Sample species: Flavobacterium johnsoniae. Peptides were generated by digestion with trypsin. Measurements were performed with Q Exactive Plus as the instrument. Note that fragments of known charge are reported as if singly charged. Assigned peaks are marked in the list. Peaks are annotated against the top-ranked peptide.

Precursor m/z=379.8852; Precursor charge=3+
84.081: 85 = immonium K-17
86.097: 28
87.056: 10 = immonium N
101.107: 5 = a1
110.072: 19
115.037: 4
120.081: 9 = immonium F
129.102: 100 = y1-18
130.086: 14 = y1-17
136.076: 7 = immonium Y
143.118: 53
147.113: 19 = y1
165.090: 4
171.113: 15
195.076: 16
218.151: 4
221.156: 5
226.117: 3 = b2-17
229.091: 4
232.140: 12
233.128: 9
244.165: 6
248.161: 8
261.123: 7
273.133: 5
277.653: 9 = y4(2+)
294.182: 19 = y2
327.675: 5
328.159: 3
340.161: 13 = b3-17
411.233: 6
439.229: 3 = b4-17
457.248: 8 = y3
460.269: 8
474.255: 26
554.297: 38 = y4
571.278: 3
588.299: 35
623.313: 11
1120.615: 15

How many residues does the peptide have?
9 residues.

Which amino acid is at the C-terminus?
Lysine, symbol K.

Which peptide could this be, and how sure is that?
KNNVKPYFK (firm)

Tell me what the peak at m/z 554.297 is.
That peak, m/z 554.297, is y4: the last 4 residues (PYFK), charge 1+.